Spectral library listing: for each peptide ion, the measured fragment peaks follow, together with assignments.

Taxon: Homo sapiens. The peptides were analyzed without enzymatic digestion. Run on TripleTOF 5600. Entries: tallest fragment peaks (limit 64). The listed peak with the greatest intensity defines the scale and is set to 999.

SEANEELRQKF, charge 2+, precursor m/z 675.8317
86.1000 47
120.0850 48
139.0900 130
167.1610 129
186.0830 55
189.0870 130 a2
200.1400 74
208.1030 50
217.0830 264 b2
227.0990 51
257.2240 78
270.1220 52
312.1530 53
315.1280 53 internal EAN
356.1350 85
382.1950 68
396.2320 55
402.1630 91 b4
413.2670 93
416.2260 55
426.1870 91
466.2630 47
479.2680 94
485.2600 57
505.2780 76
526.3400 96
531.2320 58
532.7810 58
543.3070 58
567.8030 156 y9++
570.2920 51
578.3280 98
593.3130 98
652.3690 86
655.3880 81
659.5790 61
667.3150 122 precursor-NH3++
686.9380 56
691.4180 123 y5
692.8790 61
743.8300 59
770.4310 60
784.4130 60
820.4580 150 y6
847.4330 63
881.4470 66
898.4500 88
949.5020 224 y7
970.4980 68
1057.5050 70 b9
1063.5490 93 y8
1064.5020 47
1101.5870 47
1102.6040 71
1117.5551 119 y9-NH3
1134.6071 95 y9
1210.6290 49
1310.6050 87
1315.6570 125
1350.4460 135
1350.6479 999
1418.7939 78
1605.8010 52
1976.2280 58
Estimated probability: 99%